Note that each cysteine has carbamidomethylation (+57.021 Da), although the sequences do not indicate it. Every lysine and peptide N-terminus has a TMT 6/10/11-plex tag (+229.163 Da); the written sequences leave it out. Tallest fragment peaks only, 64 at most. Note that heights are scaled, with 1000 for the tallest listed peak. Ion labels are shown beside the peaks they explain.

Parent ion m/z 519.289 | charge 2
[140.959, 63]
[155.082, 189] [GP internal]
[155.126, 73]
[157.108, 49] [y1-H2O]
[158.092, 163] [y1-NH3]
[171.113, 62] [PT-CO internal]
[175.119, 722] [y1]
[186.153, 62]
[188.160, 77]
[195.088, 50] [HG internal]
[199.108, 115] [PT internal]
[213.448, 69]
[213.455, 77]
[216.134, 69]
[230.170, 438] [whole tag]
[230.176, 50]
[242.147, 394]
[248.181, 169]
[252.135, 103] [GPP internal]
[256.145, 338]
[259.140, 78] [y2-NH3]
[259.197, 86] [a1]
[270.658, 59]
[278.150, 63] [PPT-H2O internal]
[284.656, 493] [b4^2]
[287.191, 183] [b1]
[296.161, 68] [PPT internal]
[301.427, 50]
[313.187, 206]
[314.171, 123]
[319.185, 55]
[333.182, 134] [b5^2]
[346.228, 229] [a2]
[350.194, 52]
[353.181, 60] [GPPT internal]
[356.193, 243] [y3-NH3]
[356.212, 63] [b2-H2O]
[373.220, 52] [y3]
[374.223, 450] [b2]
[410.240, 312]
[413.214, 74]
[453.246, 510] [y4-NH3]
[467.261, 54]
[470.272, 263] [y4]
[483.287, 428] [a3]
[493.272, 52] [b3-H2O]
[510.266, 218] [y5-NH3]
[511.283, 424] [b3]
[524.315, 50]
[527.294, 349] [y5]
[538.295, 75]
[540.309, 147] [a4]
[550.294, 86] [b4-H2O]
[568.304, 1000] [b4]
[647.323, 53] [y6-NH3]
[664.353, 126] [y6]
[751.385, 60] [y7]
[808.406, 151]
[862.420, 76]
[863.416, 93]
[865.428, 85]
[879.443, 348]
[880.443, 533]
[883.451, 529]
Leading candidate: GSHGPPTR
Confidence in the match: very high
Mods: only the fixed ones
Molecular formula: C41[13C]4H73N14[15N]O13
Theoretical neutral mass: 1036.5617 Da
Intensity explained: 64%
Bonds covered: 6 of 7
Source protein: Rabphilin-3A (Rph3a, P47708)
Organism: Mus musculus
Precursor neutral mass: 1036.563 Da

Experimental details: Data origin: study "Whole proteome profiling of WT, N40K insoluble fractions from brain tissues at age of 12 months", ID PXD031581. The sample comes from Mus musculus. The sample: run type: fraction series; material: hippocampus; time: 12 months of age; extract: RIPA-insoluble fraction (8 M urea, 2% SDS); tmt mix: wild type and N40K transgenic; fraction: 25. The proteins had been digested by trypsin. Instrument and fragmentation method: Q Exactive HF, HCD.